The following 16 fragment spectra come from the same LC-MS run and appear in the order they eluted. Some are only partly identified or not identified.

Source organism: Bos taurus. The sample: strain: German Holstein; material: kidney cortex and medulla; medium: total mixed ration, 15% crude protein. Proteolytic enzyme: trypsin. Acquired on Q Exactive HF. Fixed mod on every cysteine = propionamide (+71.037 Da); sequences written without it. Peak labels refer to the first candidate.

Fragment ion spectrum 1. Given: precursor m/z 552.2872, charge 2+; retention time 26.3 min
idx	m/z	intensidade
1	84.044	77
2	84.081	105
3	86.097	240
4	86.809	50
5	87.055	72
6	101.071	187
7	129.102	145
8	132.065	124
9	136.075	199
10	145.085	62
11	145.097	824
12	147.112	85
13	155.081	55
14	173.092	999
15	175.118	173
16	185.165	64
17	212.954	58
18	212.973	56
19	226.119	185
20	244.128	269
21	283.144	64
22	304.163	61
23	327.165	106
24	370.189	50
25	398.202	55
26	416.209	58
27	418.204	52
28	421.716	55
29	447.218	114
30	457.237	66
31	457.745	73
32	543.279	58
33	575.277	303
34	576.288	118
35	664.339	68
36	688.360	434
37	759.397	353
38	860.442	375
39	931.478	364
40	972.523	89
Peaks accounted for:
175.118	y1 +R
304.163	y2 +E
447.218	y3 +E(+14.02)
575.277	y4 +Q
688.360	y5 +L
759.397	y6 +A
860.442	y7 +T
931.478	y8 +A
173.092	b2 +TA
244.128	b3 +A
416.209	b5 +TA
421.716	y7-18^2+
457.237	y8-18^2+
155.081	b2-18
226.119	b3-18
327.165	b4-18
398.202	b5-18
145.097	a2
543.279	precursor-18^2+
84.044	imm(E-18)
86.097	imm(L/I)
101.071	imm(Q)
Peptide call: TAATALQE(+14.02)ER
How sure: 80%
Alternatives: TAATALQEE(+14.02)R (prob. 10%)

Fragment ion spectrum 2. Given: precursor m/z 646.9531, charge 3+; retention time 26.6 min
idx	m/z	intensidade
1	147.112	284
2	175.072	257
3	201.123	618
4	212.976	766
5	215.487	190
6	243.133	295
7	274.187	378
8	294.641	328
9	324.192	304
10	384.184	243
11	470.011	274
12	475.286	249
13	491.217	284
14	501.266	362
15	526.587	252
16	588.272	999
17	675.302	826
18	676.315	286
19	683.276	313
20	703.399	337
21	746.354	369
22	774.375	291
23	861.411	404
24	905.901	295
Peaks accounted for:
491.217	y5
588.272	y6 +P
294.641	y6^2+
675.302	y7 +S
774.375	y8 +V
861.411	y9 +S
175.072	a2
Peptide call: SDNNSGTLNSSSVSPGDGSR picked at isotope +1
How sure: 85%
Alternatives: anything else (prob. 15%)
Calculated mass: 1936.8359 Da

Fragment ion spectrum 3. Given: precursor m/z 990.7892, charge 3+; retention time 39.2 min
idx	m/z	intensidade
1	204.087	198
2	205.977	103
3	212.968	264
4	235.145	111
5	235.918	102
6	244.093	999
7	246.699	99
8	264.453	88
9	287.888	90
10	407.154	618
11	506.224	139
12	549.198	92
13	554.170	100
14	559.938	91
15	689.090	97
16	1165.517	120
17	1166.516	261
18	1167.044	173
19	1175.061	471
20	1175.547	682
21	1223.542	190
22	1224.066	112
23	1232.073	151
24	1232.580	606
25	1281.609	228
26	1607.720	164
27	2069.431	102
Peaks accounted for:
1165.517	y10
1607.720	y14
1175.061	y21^2+
1232.073	y22^2+ +N
244.093	b2 +DQ
407.154	b3 +Y
506.224	b4 +V
1281.609	b23^2+
1166.516	y21-17^2+
1223.542	y22-17^2+
1232.580	y22^2+ iso1
Peptide call: DQYVNPNSQTTLGQEKPSEQETSEMK picked at isotope +2
How sure: 90%
Calculated mass: 2967.3404 Da

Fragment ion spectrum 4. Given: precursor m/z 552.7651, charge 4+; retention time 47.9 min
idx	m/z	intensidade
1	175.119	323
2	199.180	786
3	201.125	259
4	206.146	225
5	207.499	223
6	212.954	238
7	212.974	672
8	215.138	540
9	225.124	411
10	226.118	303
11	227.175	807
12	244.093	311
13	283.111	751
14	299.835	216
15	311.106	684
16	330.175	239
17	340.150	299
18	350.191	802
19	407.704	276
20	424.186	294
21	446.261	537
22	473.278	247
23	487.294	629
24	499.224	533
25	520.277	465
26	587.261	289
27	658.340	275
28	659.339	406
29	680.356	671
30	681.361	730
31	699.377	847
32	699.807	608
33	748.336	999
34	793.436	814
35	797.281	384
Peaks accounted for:
175.119	y1 +R
487.294	y4 +SPK
699.377	y6 +PD
350.191	y6^2+
407.704	y7^2+ +D
587.261	y10^2+ +DDE
699.807	y12^2+ +PQ
748.336	y13^2+ +P
499.224	y13^3+
227.175	b2 +LL
681.361	y6-18
199.180	a2
226.118	int. QP
244.093	int. DQ
Peptide call: LLELDQPPQDDEDPDSPKR picked at isotope +1
How sure: 80%
Alternatives: LLELDQ(+0.98)PPQDDEDPDSPKR (prob. 5%)

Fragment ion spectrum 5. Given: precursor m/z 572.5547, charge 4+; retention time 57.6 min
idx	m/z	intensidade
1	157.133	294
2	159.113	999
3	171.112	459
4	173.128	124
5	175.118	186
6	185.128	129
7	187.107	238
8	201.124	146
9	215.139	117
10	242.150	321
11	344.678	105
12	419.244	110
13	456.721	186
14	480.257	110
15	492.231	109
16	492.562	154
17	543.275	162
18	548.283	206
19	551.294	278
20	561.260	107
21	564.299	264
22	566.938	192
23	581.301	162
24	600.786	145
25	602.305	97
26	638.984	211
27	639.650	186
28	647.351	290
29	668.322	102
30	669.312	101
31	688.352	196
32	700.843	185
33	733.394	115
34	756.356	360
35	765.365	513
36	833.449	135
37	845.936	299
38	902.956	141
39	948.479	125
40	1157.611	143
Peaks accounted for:
175.118	y1 +R
480.257	y4 +AAY
551.294	y5 +A
688.352	y6 +H
344.678	y6^2+
1157.611	y10
845.936	y15^2+
564.299	y15^3+
902.956	y16^2+ +N
602.305	y16^3+
171.112	b2 +AV
242.150	b3 +A
647.351	int. PQ(+0.98)AHVI
Peptide call: AVALQNPQ(+0.98)AHVIENLHAAAYR
How sure: 55%
Alternatives: AVALQNPQAHVIEN(+0.98)LHAAAYR (prob. 15%); AVALQN(+0.98)PQAHVIENLHAAAYR (prob. 15%); anything else (prob. 15%)

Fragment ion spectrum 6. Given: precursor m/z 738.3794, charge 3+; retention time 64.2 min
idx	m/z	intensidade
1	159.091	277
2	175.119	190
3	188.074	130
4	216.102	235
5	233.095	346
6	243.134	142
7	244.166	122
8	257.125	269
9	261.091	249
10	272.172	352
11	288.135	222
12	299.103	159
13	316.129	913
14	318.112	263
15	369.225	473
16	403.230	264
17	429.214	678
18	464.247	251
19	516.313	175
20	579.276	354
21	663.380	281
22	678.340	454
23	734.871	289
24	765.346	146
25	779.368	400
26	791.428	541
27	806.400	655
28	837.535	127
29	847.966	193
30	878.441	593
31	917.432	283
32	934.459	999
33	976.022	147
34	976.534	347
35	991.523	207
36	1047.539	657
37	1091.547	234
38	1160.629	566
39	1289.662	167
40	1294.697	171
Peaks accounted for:
175.119	y1 +R
272.172	y2 +P
369.225	y3 +P
837.535	y7
1294.697	y12
791.428	y14^2+ +LC
847.966	y15^2+ +I
976.022	y18^2+ +GAQ
261.091	b2 +ME
318.112	b3 +G
917.432	b8
233.095	a2
257.125	int. GAQ
Peptide call: MEGAQILCGEGVDKLNLPPR picked at isotope +2
How sure: 98%
Calculated mass: 2210.1188 Da

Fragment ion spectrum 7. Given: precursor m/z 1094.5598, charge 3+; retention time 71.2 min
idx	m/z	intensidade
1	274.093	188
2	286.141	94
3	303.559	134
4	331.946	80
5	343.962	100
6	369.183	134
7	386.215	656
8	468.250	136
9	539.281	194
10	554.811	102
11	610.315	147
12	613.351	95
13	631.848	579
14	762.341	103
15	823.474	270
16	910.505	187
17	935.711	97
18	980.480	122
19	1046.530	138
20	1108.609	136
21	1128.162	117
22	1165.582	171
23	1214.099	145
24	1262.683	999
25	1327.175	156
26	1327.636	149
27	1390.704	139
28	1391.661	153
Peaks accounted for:
386.215	y4
613.351	y7 +GGL
823.474	y9 +PL
910.505	y10 +S
1108.609	y12 +PT
554.811	y12^2+
1262.683	y14 +PG
631.848	y14^2+
369.183	y4-17
980.480	y20-17^2+
468.250	b5-18
539.281	b6-18
610.315	b7-18
286.141	int. VDA
Peptide call: ASIVDAAPEPSPAPQELSEQPGPTSPLGGLPGGR picked at isotope +2
How sure: 50%
Alternatives: anything else (prob. 50%)

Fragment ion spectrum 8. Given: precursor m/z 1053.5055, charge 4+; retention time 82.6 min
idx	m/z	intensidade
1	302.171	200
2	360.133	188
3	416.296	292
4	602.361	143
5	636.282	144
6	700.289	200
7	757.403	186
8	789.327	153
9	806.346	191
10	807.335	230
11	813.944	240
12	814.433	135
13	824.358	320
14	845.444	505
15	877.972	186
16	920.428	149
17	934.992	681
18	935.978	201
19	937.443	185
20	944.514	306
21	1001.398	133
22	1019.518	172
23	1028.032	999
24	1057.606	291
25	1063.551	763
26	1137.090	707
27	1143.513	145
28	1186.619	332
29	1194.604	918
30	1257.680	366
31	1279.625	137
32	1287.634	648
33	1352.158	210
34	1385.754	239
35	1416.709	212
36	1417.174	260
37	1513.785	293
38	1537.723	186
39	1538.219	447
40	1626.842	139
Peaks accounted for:
416.296	y3 +KLR
602.361	y5 +AD
845.444	y7 +NE
944.514	y8 +V
1057.606	y9 +L
1257.680	y11 +AE
1513.785	y13 +QQ
757.403	y13^2+
813.944	y14^2+ +L
877.972	y15^2+ +Q
934.992	y16^2+ +N
1028.032	y17^2+ +W
1063.551	y18^2+ +A
1137.090	y19^2+ +F
1194.604	y20^2+ +D
1287.634	y21^2+ +W
1352.158	y22^2+ +E
1537.723	y26^2+
302.171	b3 +STI
824.358	b7
937.443	b8 +I
1019.518	y17-17^2+
806.346	b7-18
807.335	b7-17
920.428	b8-17
360.133	int. CNA
1538.219	y26^2+ iso1
Peptide call: STIYCNAIAQGGQEEWDFAWNQLQQAELVNEADKLR picked at isotope +1
How sure: 95%
Calculated mass: 4208.9862 Da

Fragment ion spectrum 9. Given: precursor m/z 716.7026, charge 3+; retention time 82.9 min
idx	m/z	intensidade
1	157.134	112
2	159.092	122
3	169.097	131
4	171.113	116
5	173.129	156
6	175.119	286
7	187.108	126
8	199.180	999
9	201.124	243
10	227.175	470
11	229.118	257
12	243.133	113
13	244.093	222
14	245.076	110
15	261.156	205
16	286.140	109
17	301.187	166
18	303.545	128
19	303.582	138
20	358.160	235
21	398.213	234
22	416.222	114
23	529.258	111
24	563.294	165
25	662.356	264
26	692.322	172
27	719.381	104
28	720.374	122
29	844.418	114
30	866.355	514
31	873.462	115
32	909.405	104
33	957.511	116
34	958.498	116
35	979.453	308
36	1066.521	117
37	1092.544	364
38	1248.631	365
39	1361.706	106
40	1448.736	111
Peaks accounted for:
261.156	y2 +NK
398.213	y3 +H
529.258	y4 +M
692.322	y5 +Y
866.355	y6 +C
979.453	y7 +I
1092.544	y8 +L
1248.631	y10 +GV
1361.706	y11 +L
1448.736	y12 +S
227.175	b2 +IL
199.180	a2
171.113	int. LG
173.129	int. SL-28
201.124	int. SL
229.118	int. DL
243.133	int. LE
245.076	int. ED
358.160	int. LED
Peptide call: ILEDLDSLGVLICYMHNK picked at isotope +1
How sure: 99%
Calculated mass: 2146.0802 Da

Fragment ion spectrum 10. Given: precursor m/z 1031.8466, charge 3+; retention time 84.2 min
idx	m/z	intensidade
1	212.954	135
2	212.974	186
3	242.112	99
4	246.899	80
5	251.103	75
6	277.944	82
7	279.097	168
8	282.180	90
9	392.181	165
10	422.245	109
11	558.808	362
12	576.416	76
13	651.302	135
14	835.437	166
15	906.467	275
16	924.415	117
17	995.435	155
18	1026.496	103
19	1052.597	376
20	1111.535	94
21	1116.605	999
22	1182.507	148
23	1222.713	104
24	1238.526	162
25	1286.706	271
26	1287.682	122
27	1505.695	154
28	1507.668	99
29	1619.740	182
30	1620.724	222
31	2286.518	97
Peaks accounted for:
422.245	y3 +M(+15.99)KK
651.302	y5 +ND
835.437	y7 +AI
906.467	y8 +A
1116.605	y10 +PI
558.808	y10^2+
1286.706	y12 +GL
279.097	b2 +DY
392.181	b3 +L
995.435	b8
1238.526	b10 +WG
1505.695	b13 +PVA
1619.740	b14 +N
1222.713	y12-64
251.103	a2
282.180	int. PIA
Peptide call: DYLMSTHFWGPVANWGLPIAAINDM(+15.99)KK picked at isotope +2
How sure: 85%
Alternatives: anything else (prob. 15%)
Calculated mass: 3090.5096 Da

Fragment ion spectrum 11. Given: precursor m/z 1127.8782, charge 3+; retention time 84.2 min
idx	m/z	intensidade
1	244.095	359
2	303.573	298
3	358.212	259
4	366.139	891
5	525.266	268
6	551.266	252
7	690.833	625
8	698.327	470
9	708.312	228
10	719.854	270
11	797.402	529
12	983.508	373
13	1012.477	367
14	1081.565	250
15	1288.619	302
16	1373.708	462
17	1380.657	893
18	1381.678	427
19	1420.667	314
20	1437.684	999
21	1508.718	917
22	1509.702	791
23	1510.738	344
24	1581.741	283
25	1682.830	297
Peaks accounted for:
551.266	y5
698.327	y6 +F
797.402	y7 +V
983.508	y9 +SV
1380.657	y13
690.833	y13^2+
1437.684	y14 +G
1508.718	y15 +A
244.095	b2 +EN
1420.667	y14-17
525.266	b5-18
1510.738	b14-18
Peptide call: ENVSILAEDLEDSLASSVAGPGNESVVFDTSTK picked at isotope +1
How sure: 90%
Calculated mass: 3379.6155 Da

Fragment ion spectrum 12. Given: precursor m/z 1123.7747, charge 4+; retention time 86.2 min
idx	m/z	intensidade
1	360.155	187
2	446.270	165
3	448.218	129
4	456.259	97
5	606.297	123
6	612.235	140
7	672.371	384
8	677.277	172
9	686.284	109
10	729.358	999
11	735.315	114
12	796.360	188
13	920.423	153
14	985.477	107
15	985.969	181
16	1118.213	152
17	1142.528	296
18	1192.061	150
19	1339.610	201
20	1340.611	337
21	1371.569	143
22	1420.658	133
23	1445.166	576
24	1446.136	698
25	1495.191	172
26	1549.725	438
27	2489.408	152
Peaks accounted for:
446.270	y3 +WLK
672.371	y5 +PE
1549.725	y13
985.477	y16^2+ +PWH
1142.528	y19^2+ +GQE
1192.061	y20^2+ +V
1445.166	y24^2+
1371.569	b13-18
360.155	int. DMI
Peptide call: YMADMIAGNGYTTIVPDFFVGQEPWHPSGDWSTFPEWLK picked at isotope +2
How sure: 55%
Alternatives: anything else (prob. 45%)

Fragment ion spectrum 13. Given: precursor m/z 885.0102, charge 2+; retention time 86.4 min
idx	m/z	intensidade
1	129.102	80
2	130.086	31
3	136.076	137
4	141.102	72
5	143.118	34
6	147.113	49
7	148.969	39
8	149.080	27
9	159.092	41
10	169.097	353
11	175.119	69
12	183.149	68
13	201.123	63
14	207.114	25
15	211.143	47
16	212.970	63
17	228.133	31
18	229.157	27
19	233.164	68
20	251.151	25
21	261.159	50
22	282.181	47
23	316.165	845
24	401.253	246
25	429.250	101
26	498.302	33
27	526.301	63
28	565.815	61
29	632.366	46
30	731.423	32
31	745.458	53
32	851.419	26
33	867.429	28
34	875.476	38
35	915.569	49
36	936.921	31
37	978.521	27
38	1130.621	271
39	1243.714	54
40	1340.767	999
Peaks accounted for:
175.119	y1 +R
1130.621	y11
565.815	y11^2+
1243.714	y12 +L
1340.767	y13 +P
169.097	b2 +PA
316.165	b3 +F
429.250	b4 +I
526.301	b5 +P
141.102	a2
401.253	a4
183.149	int. IP-28
211.143	int. IP
228.133	int. VQ
233.164	int. FI-28
261.159	int. FI
Peptide call: PAFIPLPSAVVQAVFGR
How sure: 90%
Calculated mass: 1768.0036 Da

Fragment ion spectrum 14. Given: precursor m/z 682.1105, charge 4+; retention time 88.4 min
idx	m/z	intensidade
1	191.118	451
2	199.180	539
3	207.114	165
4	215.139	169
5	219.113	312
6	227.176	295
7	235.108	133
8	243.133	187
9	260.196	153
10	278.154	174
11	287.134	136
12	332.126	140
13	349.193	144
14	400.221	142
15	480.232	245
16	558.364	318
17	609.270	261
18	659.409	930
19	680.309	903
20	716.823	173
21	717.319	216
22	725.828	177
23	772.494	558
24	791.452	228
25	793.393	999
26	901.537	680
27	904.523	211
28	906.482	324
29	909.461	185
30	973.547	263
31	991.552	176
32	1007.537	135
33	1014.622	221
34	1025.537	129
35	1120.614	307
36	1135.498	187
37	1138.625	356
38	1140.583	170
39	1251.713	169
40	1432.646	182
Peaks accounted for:
260.196	y2 +LK
558.364	y5 +ANI
659.409	y6 +T
772.494	y7 +I
901.537	y8 +E
1014.622	y9 +I
219.113	b2 +AF
1135.498	b9
725.828	b12^2+ +LDS
1432.646	b12-18
716.823	b12-18^2+
717.319	b12-17^2+
191.118	a2
287.134	int. TAN
400.221	int. ITAN
Peptide call: AFEEWNKTELDSFLIEITANILK picked at isotope +1
How sure: 90%
Calculated mass: 2723.4058 Da

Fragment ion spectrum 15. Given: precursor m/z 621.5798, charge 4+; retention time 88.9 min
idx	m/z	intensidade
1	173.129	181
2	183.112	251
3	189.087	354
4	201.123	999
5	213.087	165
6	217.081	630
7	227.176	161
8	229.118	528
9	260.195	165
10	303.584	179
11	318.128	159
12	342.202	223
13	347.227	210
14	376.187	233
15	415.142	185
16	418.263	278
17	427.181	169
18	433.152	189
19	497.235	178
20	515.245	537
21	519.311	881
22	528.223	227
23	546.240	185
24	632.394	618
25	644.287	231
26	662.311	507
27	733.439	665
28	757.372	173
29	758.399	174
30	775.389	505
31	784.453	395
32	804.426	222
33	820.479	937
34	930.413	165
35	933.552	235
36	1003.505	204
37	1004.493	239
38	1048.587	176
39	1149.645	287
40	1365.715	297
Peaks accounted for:
260.195	y2 +IK
347.227	y3 +S
418.263	y4 +A
519.311	y5 +T
632.394	y6 +L
733.439	y7 +T
820.479	y8 +S
933.552	y9 +L
1048.587	y10 +D
1149.645	y11 +T
1365.715	y13 +SE
515.245	b6
662.311	b7 +F
775.389	b8 +L
1003.505	b10 +LD
201.123	y4-17^2+
497.235	b6-18
757.372	b8-18
189.087	int. ST
217.081	int. SE
227.176	int. LL
229.118	int. LD
318.128	int. SET
342.202	int. LLD
376.187	int. DFL
433.152	int. SETD
Peptide call: LGSAADFLLDISETDLSTLTASIK picked at isotope +2
How sure: 99%
Calculated mass: 2480.2898 Da

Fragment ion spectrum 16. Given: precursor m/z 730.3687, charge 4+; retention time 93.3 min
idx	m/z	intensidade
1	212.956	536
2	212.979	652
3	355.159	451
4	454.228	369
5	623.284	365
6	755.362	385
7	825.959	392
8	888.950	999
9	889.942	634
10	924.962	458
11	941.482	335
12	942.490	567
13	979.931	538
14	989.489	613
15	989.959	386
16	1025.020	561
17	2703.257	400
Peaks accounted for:
942.490	y8
888.950	y16^2+
941.482	b10
355.159	b4-18
454.228	b5-18
Peptide call: EGSVVVDLAAEAGGNFETTKPGELYVHK picked at isotope +1
How sure: 25%
Alternatives: EGSVVVDLAAEAGGN(+0.98)FETTKPGELYVHK (prob. 15%); anything else (prob. 60%)